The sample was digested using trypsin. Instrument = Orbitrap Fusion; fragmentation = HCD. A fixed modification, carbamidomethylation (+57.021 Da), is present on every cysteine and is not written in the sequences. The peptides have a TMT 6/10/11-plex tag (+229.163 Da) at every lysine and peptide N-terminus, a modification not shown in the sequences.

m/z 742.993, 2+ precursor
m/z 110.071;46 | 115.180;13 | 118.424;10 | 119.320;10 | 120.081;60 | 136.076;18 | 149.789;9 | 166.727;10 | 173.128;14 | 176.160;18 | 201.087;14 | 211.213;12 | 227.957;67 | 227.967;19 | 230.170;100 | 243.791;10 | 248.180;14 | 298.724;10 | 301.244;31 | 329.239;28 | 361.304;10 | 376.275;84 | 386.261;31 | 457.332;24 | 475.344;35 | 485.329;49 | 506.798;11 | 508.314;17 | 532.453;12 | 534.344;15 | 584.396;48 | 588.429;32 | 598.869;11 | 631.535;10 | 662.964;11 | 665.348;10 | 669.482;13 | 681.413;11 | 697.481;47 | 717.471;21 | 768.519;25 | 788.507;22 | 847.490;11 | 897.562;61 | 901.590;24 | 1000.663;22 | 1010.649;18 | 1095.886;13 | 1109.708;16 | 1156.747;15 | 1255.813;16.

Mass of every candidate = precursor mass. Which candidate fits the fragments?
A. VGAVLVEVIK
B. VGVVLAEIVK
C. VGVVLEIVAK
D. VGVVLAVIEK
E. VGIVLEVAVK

Answer: B

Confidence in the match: 99%
Fragment matches: 376.275 [y1] | 475.344 [y2] | 588.429 [y3] | 717.471 [y4] | 788.507 [y5] | 901.590 [y6] | 1000.663 [y7] | 1156.747 [y9] | 329.239 [b1] | 386.261 [b2] | 485.329 [b3] | 584.396 [b4] | 697.481 [b5] | 768.519 [b6] | 897.562 [b7] | 1010.649 [b8] | 1109.708 [b9] | 301.244 [a1] | 457.332 [a3] | 669.482 [a5] | 201.087 [int(AE)] | 230.170 [cleaved tag]